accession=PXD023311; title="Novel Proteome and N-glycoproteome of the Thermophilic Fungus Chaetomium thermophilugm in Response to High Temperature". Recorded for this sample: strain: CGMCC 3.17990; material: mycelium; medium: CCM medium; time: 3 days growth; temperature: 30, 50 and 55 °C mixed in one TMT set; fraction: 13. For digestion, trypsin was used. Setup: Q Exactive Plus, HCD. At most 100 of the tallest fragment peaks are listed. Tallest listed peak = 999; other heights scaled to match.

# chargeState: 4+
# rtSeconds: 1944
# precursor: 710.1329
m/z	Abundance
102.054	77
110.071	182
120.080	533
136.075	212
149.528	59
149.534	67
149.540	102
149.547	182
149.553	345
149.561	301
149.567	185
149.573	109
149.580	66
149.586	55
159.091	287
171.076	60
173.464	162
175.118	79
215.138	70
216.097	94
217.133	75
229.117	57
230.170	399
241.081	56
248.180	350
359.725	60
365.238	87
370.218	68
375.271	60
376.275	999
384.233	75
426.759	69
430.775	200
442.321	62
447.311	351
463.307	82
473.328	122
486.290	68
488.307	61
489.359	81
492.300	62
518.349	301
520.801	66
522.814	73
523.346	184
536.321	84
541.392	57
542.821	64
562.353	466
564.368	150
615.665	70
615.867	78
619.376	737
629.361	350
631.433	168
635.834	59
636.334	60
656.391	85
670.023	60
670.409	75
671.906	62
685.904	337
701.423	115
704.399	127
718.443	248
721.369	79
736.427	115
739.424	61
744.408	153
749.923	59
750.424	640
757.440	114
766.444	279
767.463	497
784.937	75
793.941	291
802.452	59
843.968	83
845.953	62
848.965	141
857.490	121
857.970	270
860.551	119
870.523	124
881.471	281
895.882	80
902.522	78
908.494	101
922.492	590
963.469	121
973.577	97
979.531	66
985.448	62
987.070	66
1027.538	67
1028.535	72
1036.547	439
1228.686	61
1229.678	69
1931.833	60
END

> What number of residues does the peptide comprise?
Peptide length = 18 residues.

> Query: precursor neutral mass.
2836.502 Da, calculated as (m/z − 1.00728) × 4.

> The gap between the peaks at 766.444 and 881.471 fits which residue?
The peaks are 115.027 apart, matching aspartate (D) with residue mass 115.027.

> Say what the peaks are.
102.054: immonium E
120.080: immonium F
159.091: immonium W
216.097: internal SQ
229.117: internal LD
230.170: whole tag
376.275: y1
430.775: b3++
536.321: b6++
562.353: y2
619.376: y3
629.361: b7++
685.904: b8++
750.424: b9++
766.444: y4
784.937: b10-H2O++
793.941: b10++
848.965: b11-H2O++
857.970: b11++
881.471: y5
922.492: b12++
1027.538: b14-H2O++
1036.547: b14++

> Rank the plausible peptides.
(tmt)-C(cam)LK(tmt)PGGWLESQELDFGWK(tmt)
Confidence: 0.99

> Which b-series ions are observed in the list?
b3, b6, b7, b8, b9, b10, b11, b12 and b14.